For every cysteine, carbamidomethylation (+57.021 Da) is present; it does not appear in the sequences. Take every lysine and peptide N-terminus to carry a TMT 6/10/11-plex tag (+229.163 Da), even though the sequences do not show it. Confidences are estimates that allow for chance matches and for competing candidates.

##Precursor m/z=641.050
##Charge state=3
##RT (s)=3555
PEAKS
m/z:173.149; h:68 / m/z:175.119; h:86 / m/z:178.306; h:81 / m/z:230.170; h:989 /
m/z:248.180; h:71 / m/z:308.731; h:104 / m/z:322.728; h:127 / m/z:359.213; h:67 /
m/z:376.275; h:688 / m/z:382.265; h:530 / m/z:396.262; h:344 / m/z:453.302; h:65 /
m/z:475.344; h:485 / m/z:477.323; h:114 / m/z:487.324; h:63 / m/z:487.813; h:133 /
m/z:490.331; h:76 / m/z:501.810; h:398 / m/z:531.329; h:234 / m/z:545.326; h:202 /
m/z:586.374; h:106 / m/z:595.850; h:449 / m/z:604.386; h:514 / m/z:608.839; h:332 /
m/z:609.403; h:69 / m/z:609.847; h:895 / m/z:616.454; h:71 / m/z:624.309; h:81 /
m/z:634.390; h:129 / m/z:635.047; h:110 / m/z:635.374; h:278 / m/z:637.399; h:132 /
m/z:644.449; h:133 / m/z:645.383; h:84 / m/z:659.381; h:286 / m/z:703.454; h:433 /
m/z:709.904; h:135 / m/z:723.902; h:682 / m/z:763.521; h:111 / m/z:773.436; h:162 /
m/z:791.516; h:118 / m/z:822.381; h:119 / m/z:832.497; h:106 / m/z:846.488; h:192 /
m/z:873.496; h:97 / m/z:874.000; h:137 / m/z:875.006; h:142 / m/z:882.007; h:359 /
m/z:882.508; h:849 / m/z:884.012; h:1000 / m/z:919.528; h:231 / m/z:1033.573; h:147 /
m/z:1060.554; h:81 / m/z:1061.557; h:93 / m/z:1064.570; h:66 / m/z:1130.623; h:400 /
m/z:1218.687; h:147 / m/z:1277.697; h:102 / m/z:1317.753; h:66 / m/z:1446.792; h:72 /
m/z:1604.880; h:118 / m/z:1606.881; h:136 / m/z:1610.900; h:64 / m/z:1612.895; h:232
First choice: GKFPNSEVEVK, probability 99%
Formula: C79[13C]12H148N17[15N]3O24
Intensity explained: 55%
Bond coverage: 9 of 10
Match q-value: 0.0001
Species: Mus musculus
Residues whose order the peaks leave open: G1-K2
Peaks accounted for: 230.170 cleaved tag | 609.847 b7^2+ | 376.275 y1 | 723.902 b9^2+ | 604.386 y3 | 475.344 y2 | 703.454 y4 | 1130.623 y8 | 501.810 b5^2+ | 396.262 b3^2+ | 659.381 b8^2+ | 635.374 precursor-17^3+ | 919.528 y6 | 545.326 b6^2+ | 773.436 b10^2+ | 1218.687 b7 | 1033.573 y7 | 644.449 b2 | 322.728 b2^2+ | 791.516 b3 | 763.521 a3 | 635.047 precursor-18^3+ | 586.374 y3-18 | 832.497 y5 | 1277.697 y9 | 1446.792 b9 | 616.454 a2 | 1317.753 b8

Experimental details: The sample derives from Mus musculus. The proteins underwent trypsin digestion. These are HCD spectra acquired on Orbitrap Fusion Lumos.